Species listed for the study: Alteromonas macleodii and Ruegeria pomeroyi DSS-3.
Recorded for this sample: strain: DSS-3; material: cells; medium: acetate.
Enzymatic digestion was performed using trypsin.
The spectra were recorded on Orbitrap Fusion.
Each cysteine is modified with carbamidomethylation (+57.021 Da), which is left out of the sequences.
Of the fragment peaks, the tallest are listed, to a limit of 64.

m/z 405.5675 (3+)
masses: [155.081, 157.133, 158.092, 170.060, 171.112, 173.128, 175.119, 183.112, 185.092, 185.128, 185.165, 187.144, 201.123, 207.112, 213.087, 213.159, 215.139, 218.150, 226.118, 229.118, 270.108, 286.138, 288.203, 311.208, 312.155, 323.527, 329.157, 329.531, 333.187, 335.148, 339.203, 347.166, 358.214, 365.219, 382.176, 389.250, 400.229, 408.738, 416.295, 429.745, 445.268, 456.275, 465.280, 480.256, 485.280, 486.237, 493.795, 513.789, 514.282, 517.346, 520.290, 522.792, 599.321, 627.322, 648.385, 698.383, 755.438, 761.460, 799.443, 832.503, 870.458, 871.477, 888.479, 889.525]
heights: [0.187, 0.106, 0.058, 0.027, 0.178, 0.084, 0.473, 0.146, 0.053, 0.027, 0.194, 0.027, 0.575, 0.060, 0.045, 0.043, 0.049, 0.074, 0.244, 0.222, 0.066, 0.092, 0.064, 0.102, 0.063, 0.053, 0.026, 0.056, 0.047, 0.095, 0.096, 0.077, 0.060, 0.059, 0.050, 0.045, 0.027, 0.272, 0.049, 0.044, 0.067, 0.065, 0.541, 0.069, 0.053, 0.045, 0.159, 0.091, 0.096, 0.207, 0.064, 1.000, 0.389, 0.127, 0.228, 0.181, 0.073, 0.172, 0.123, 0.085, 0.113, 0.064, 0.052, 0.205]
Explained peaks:
m/z 201.12: a2+
m/z 226.12: internal PGA
m/z 648.39: y5+
m/z 229.12: b2+
m/z 517.35: y4+
m/z 889.53: y8+
m/z 761.46: y6+
m/z 493.80: y9++
m/z 339.20: internal PGAL
m/z 832.50: y7+
m/z 445.27: y8++
m/z 270.11: internal DPG
m/z 329.53: y9+++
m/z 485.28: y9-NH3++
m/z 416.30: y3+
ID: IDPGALMTLRK
Probability correct: 98%
Lower-ranked matches: -
Modifications: none; Chemical formula: C53H95N15O15S; Bonds covered: 7 of 10; From protein: Sulfoacetaldehyde acetyltransferase (SPOA0309, Q5LKS2); Position in protein: 537-547; Species: Ruegeria pomeroyi; Observed mass: 1213.681 Da; Stretches of unproven order: I1-D2, L9-K11